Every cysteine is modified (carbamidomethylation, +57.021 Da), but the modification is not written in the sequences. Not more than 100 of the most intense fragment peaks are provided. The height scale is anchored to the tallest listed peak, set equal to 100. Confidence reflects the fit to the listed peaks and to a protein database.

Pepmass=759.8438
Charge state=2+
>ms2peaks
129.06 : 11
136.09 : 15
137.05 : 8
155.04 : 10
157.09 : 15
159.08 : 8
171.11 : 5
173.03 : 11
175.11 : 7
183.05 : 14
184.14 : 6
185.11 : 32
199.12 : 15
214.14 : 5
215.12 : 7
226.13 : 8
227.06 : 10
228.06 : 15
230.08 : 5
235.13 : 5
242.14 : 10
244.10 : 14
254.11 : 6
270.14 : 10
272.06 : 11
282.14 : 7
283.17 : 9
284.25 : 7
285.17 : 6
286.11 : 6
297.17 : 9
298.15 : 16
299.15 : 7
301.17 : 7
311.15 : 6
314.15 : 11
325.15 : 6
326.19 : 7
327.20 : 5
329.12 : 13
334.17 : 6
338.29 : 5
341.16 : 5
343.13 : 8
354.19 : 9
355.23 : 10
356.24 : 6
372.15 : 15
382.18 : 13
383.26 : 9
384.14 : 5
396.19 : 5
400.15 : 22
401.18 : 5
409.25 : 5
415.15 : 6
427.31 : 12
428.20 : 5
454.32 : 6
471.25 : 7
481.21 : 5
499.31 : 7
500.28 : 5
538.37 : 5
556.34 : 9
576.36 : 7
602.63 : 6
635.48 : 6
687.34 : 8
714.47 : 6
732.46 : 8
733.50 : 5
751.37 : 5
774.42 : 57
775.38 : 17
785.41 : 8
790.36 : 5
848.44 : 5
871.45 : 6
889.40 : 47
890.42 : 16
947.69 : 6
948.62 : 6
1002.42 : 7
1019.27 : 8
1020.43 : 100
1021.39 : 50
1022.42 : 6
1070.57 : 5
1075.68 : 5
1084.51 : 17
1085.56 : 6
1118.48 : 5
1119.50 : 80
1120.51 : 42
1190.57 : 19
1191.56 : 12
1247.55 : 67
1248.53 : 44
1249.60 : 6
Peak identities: y1 = 185.11, y2 = 314.15, y3 = 427.31, y4 = 556.34, y5 = 687.34, y6 = 774.42, y7 = 889.40, y8 = 1020.43, y9 = 1119.50, y10 = 1190.57, y11 = 1247.55, b2 = 173.03, b3 = 272.06, b4 = 329.12, b5 = 400.15, b6 = 499.31, y2-NH3 = 297.17, y3-H2O = 409.25, y4-H2O = 538.37, y7-H2O = 871.45, y8-H2O = 1002.42, b2-H2O = 155.04, b3-H2O = 254.11, b4-H2O = 311.15, b5-H2O = 382.18, b6-H2O = 481.21, a3 = 244.10, a4 = 301.17, a5 = 372.15, a6 = 471.25, b5 M+1 = 401.18, y6 M+1 = 775.38, y7 M+1 = 890.42, y8 M+1 = 1021.39, y9 M+1 = 1120.51, y10 M+1 = 1191.56, y11 M+1 = 1248.53
Call: DGVGAVMDSMELER[Label:13C(6)15N(4)]
Est. probability: 99%
Modified residues: a heavy SILAC label on R14 | Calculated mass: 1517.6729 Da | Intensity explained: 63% | Backbone bonds with an ion: 12 of 13 | Protein: Elongation factor G, mitochondrial (GFM1, Q96RP9) | Residues: 83-96 | Neutral mass: 1517.673 Da

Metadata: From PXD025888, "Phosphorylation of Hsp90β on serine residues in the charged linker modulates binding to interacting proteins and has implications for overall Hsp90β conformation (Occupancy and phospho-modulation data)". Derived from Homo sapiens. Instrument used: Orbitrap Fusion. MS2 resolution: low (0.5 m/z tolerance).